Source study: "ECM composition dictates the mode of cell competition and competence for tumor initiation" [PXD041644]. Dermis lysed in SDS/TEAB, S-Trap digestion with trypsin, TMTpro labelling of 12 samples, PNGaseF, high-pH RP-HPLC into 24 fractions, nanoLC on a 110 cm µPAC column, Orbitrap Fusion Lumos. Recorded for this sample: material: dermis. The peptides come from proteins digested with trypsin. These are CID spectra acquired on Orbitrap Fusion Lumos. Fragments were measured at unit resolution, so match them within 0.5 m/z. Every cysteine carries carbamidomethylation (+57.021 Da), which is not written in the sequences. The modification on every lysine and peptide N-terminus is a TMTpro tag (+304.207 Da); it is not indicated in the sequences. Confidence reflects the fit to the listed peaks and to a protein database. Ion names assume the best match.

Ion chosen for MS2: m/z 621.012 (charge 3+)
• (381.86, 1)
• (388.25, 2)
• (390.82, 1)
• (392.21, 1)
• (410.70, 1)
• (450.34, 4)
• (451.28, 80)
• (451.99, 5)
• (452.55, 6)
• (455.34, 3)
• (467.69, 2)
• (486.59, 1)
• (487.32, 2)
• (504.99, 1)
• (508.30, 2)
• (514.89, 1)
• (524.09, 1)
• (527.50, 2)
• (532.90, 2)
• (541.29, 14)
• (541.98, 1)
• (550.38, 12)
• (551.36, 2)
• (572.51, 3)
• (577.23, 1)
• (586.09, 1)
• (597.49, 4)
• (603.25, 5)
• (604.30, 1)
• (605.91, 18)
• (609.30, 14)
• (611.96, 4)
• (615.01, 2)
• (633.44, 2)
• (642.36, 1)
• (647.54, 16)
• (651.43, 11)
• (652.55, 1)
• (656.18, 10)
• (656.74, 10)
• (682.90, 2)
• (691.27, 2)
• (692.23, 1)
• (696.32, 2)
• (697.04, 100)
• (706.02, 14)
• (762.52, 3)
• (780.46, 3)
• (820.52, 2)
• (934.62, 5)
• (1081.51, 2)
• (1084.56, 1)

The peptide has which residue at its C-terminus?
Lysine (K)

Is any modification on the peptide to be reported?
No modifications to list.

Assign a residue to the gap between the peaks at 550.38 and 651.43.
Difference 101.05, in line with threonine (T) (residue mass 101.05).

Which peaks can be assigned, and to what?
ion	m/z
y1 +K	451.28
y2 +V	550.38
y3 +T	651.43
y4 +E	780.46
b4	691.27
b6(2+) +EN	467.69
b7 +F	1081.51
b7(2+)	541.29
b8(2+) +E	605.91
b9(2+) +T	656.74
b10(2+) +V	706.02
y3-18	633.44
y4-18	762.52
y5-18(2+)	455.34
b9-18(2+)	647.54
b10-18(2+)	697.04
precursor-18(3+)	615.01
y2 iso1	551.36
y3 iso1	652.55
b4 iso1	692.23

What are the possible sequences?
SLGEENFETVK
Confidence: 0.99
Could also be: none found

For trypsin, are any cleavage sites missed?
No missed cleavages.